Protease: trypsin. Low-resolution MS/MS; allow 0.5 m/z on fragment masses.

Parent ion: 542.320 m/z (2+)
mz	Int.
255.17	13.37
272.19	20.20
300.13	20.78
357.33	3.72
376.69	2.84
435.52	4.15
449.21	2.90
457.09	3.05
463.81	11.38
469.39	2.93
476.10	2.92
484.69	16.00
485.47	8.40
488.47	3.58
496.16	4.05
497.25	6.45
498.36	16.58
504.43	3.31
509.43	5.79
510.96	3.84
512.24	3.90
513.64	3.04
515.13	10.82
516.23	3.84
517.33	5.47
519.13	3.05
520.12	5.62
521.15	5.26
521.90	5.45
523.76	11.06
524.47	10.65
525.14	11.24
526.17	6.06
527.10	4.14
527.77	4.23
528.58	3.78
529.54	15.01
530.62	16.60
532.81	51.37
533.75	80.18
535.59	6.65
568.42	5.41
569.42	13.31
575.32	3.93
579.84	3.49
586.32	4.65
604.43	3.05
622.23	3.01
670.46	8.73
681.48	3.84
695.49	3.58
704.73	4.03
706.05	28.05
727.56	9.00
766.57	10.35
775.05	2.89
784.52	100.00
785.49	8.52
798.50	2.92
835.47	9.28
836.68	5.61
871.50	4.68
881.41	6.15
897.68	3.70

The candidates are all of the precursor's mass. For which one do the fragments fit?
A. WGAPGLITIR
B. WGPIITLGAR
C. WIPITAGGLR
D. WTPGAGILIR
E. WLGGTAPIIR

WLGGTAPIIR, option E. b and y ions matched: 4 for A, 3 for B, 4 for C, 3 for D and 11 for E.

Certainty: 0.99
Identified fragments:
a(2)	272.19
b(2)	300.13
b(3)	357.33
b(5)-H2O	497.25
y(4)	498.36
prec-H2O^2	533.75
b(6)-H2O	568.42
y(5)	569.42
b(6)	586.32
y(6)	670.46
y(7)	727.56
y(8)-H2O	766.57
y(8)	784.52
y(8) iso1	785.49
y(9)	897.68